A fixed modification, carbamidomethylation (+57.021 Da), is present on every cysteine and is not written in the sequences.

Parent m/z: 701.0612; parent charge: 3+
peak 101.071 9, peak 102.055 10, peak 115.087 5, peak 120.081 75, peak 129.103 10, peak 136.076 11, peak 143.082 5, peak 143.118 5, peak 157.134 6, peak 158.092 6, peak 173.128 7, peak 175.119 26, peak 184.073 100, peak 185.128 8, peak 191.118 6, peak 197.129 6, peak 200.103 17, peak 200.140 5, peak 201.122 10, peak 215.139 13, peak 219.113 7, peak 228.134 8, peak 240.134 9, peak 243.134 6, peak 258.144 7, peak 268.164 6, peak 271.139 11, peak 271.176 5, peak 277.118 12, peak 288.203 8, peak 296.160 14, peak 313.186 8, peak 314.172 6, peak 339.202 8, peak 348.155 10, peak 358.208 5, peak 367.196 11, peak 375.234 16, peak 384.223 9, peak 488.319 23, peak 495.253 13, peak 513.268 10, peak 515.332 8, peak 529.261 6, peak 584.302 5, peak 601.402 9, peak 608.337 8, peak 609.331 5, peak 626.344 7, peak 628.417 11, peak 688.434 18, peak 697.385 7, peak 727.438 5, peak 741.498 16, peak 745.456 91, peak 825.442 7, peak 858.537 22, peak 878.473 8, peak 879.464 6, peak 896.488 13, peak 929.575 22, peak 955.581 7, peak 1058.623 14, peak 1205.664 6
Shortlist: {"ELAAQIAQAFEALGSLISLR": 0.99}
Modifications: none
Mass error: +1.8 ppm
Matched intensity: 74%
Backbone bonds with an ion: 17 of 19
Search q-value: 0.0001
Protein: ATP-dependent rRNA helicase rrp-3 (rrp-3, Q7RY59)
Location: 169-188
Precursor neutral mass: 2100.162 Da
Identified fragments:
y1 +R 175.119
y2 +L 288.203
y3 +S 375.234
y4 +I 488.319
y5 +L 601.402
y6 +S 688.434
y7 +G 745.456
y8 +L 858.537
y9 +A 929.575
y10 +E 1058.623
b2 +EL 243.134
b3 +A 314.172
b5 +AQ 513.268
b6 +I 626.344
b7 +A 697.385
b8 +Q 825.442
b9 +A 896.488
y1-NH3 158.092
y2-NH3 271.176
y3-NH3 358.208
y7-H2O 727.438
b3-H2O 296.160
b4-H2O 367.196
b5-H2O 495.253
b6-H2O 608.337
b6-NH3 609.331
b9-H2O 878.473
b9-NH3 879.464
a1 102.055
a2 215.139
int(AA-CO) 115.087
int(AA) 143.082
int(LA-CO) 157.134
int(SL-CO) 173.128
int(LA) 185.128
int(AF-CO) 191.118
int(AQ) 200.103
int(SL) 201.122
int(AF) 219.113
int(LGS-H2O) 240.134
int(LGS) 258.144
int(AAQ) 271.139
int(FE) 277.118
int(AQI) 313.186
int(AFE) 348.155
int(LAAQ) 384.223
imm Q 101.071
imm F 120.081

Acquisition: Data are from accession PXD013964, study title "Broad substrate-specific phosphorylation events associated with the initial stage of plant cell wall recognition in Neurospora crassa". The sample was taken from Neurospora crassa. Recorded for this sample: strain: FGSC 2489; genotype: wild type; medium: Vogel's salts, pre-grown on 2% sucrose; treatment: glucomannodextrins; dose: 2 mM; time: 2 minute. The peptides come from proteins digested with trypsin. Instrument: Q Exactive.